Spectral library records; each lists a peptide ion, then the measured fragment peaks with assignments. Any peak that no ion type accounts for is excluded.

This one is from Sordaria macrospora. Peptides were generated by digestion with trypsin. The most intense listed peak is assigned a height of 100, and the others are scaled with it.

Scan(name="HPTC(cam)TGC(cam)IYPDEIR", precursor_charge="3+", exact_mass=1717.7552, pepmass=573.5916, mass=[133.043,136.076,175.119,213.086,235.119,288.202,315.165,318.631,327.639,342.130,417.245,496.197,532.273,579.234,597.243,612.296,629.323,636.253,654.263,677.233,792.386,796.288,814.296,899.384,905.466,909.367,927.380,1090.446], relInt=[7,45,8,2,10,15,9,1,1,4,12,2,10,1,2,4,100,4,9,1,34,9,32,8,10,8,26,1], assignment=["imm C(cam)","imm Y","y1+","int(PD)","b2+","y2+","y5++","b6-H2O++","b6++","int(PDE)","y3+","b4+","y4+","b5-H2O+","b5+","y10++","y5+","b6-H2O+","b6+","int(PTC(cam)TGC(cam))","y6+","b7-H2O+","b7+","a8+","y7+","b8-H2O+","b8+","b9+"])
ID confidence: secure

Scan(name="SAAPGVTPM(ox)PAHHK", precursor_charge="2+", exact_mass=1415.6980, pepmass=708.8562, mass=[110.072,129.103,130.086,147.113,155.081,159.077,230.113,254.150,266.160,284.171,355.197,384.189,421.230,443.216,585.295,589.322,594.305,629.823,769.412,833.410,934.459,1090.540,1187.599], relInt=[17,17,3,8,38,42,13,35,4,25,37,4,7,4,6,32,52,6,43,100,56,12,15], assignment=["imm H","y1-H2O+","y1-NH3+","y1+","int(PG)","b2+","b3+","int(PGV)","y2-H2O+","y2+","int(PGVT)","b5+","y3+","int(PAHH)","y11-H2O++","y5+","y11++","y12++","y7-CH4SO+","y7+","y8+","y10+","y11+"])
ID confidence: secure

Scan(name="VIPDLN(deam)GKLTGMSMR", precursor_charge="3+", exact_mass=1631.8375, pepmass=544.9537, mass=[175.119,183.150,185.092,185.165,211.144,213.086,213.159,215.139,326.170,393.191,414.234,441.197,474.235,490.755,548.268,581.255,595.802,604.808,626.311,682.301,701.839,795.385,923.478,980.505,1095.526,1323.627,1420.692], relInt=[18,11,22,100,6,67,23,6,17,9,6,19,6,12,26,47,6,28,8,71,8,57,10,49,51,20,60], assignment=["y1+","int(IP-CO)","int(PD-CO)","a2+","int(IP)","int(PD)","b2+","int(LT)","int(IPD)","y3+","int(LN(deam)GK)","int(PDLN(deam))","y13+++","y9++","y10++","y5+","y11-H2O++","y11++","int(PDLN(deam)GK)","y6+","y13-H2O++","y7+","y8+","y9+","y10+","y12+","y13+"])
ID confidence: secure

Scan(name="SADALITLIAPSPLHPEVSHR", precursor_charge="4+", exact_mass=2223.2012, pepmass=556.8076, mass=[157.097,157.134,159.076,167.081,169.097,175.119,183.149,185.092,185.129,187.071,187.144,199.180,211.143,215.138,227.175,274.103,300.154,310.212,327.131,328.222,345.139,348.203,395.228,399.259,430.230,435.233,440.212,458.223,498.278,532.288,553.297,571.306,627.323,654.345,672.355,724.373,767.425,785.442,861.428,974.509,1071.571,1158.591,1237.632,1255.659,1308.684,1326.688,1439.786], relInt=[4,2,9,2,2,7,2,5,3,2,4,4,2,4,2,6,5,3,3,3,5,9,4,2,3,3,7,11,7,12,2,5,4,24,11,100,13,7,35,4,37,16,3,47,2,17,3], assignment=["int(PS-CO)","int(AL-CO)","b2+","int(PS-H2O)","int(AP)","y1+","int(PL-CO)","int(PS)","int(AL)","int(AD)","int(IT-CO)","int(LI-CO)","int(PL)","int(IT)","int(LI)","b3+","int(DAL)","int(LIT-H2O)","b4-H2O+","int(LIT)","b4+","int(PLH)","int(PSPL)","int(ALIT)","a5+","int(SPLH)","b5-H2O+","b5+","y4+","int(PSPLH)","b6-H2O+","b6+","y5+","b7-H2O+","b7+","y6+","b8-H2O+","b8+","y7+","y8+","y9+","y10+","y11-H2O+","y11+","y12-H2O+","y12+","y13+"])
ID confidence: secure

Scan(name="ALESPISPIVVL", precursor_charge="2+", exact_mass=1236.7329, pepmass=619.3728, mass=[86.097,132.102,157.133,171.149,183.149,185.094,185.128,199.072,199.144,211.143,217.082,231.170,243.133,280.165,298.175,310.212,314.170,330.165,385.207,397.243,401.201,409.281,480.244,498.256,508.312,540.374,607.381,611.340,680.361,698.367,777.416,795.427,890.492,908.507,989.558,1007.579], relInt=[76,43,63,19,23,4,59,6,22,21,5,100,3,6,37,37,16,4,5,26,19,14,6,10,21,12,25,28,38,36,6,28,17,85,11,39], assignment=["imm L/I","y1+","a2+","int(VV-CO)","int(PI-CO)","int(SP)","b2+","int(ES-H2O)","int(VV)","int(PI)","int(ES)","y2+","int(LE)","int(SPI-H2O)","int(SPI)","int(PIV)","b3+","int(LES)","int(SPIS)","int(SPIV)","b4+","int(PIVV)","b5-H2O+","b5+","int(PISPI)","y5+","int(PISPIV)","b6+","b7-H2O+","b7+","b8-H2O+","b8+","b9-H2O+","b9+","b10-H2O+","b10+"])
ID confidence: secure